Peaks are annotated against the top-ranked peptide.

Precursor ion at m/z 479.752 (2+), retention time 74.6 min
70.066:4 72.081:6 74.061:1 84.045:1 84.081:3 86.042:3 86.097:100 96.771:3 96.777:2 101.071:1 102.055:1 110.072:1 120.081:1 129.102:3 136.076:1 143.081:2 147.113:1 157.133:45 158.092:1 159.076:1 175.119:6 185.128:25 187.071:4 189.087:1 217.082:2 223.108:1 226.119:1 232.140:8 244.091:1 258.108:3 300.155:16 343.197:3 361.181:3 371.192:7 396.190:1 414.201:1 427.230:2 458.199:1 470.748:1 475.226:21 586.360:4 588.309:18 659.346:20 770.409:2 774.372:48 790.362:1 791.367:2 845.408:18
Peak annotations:
m/z 175.119: y1 +R
m/z 232.140: y2 +G
m/z 361.181: y3 +E
m/z 475.226: y4 +N
m/z 588.309: y5 +I
m/z 659.346: y6 +A
m/z 774.372: y7 +D
m/z 845.408: y8 +A
m/z 185.128: b2 +LA
m/z 300.155: b3 +D
m/z 371.192: b4 +A
m/z 158.092: y1-17
m/z 458.199: y4-17
m/z 414.201: y8-18^2
m/z 157.133: a2
m/z 343.197: a4
m/z 470.748: precursor-18^2
m/z 159.076: AD-28 internal
m/z 187.071: AD internal
m/z 244.091: NE internal
m/z 258.108: ADA internal
m/z 84.045: E-18 immonium
m/z 86.097: L/I immonium
m/z 102.055: E immonium
Best candidate: LADAINEGR 0.99
Modified residues: none
Bond coverage: 8 of 8
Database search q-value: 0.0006
Residues the ladder does not order: none

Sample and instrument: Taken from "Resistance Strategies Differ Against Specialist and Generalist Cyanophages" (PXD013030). Protease used: trypsin. MS instrument: Q Exactive | fragmentation: HCD.